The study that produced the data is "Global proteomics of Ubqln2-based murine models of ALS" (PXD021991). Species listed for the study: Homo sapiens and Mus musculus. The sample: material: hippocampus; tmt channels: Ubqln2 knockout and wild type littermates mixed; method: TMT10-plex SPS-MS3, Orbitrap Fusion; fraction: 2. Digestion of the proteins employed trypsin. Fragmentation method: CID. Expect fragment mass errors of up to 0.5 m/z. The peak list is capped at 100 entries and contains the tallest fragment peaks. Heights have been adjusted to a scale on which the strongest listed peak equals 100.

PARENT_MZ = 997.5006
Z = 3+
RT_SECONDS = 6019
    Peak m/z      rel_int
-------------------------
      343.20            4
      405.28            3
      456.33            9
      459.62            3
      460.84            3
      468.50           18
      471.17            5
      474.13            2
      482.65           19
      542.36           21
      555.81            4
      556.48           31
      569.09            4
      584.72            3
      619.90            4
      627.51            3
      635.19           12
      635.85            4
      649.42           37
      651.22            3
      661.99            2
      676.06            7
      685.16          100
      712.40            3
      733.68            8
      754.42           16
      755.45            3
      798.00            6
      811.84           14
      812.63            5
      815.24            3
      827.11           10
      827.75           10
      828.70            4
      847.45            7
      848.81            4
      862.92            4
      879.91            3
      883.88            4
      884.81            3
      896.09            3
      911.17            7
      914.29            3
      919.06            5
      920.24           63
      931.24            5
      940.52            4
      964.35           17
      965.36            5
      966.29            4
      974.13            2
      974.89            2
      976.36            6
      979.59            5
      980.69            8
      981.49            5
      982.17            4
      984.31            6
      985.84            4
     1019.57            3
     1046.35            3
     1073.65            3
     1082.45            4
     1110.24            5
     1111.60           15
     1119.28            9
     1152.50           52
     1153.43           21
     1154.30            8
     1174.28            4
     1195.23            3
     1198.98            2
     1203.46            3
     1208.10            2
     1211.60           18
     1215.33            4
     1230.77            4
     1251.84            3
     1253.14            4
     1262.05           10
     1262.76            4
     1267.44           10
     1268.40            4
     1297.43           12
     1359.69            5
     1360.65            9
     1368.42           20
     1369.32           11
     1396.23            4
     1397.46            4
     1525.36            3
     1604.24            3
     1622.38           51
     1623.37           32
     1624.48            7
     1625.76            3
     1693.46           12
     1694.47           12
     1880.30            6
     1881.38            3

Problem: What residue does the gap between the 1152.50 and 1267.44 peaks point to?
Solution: The spacing comes out at 114.94. That corresponds to aspartate (D), residue mass 115.03.

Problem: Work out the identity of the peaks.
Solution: 569.09 = y5, 984.31 = y10, 1152.50 = y12 +PA, 1267.44 = y13 +D, 1622.38 = y16 +PEE, 811.84 = y16^2+, 1693.46 = y17 +A, 847.45 = y17^2+, 940.52 = y18^2+ +W, 1082.45 = y20^2+ +HF, 343.20 = b1 +(tmt)-L, 456.33 = b2 +I, 712.40 = b4 +QQ, 827.11 = b5 +D, 964.35 = b6 +H, 482.65 = b6^2+, 1111.60 = b7 +F, 1297.43 = b8 +W, 649.42 = b8^2+, 1368.42 = b9 +A, 685.16 = b9^2+, 733.68 = b10^2+ +P, 920.24 = b13^2+ +EED, 1119.28 = b17^2+, 1211.60 = b20^2+ +GGA, 1262.05 = b21^2+ +T, 1360.65 = b23^2+ +PV, 556.48 = b7^2+ or a3, 965.36 = b6 13C, 1153.43 = y12 13C, 1268.40 = y13 13C, 1369.32 = b9 13C, 1623.37 = y16 13C, 1694.47 = y17 13C

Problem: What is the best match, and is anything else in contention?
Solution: (tmt)-LIQQDHFWAPEEDPATEGGATPVPR
Probability correct: 99%

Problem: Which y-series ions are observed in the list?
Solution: y5, y10, y12, y13, y16, y17, y18 and y20.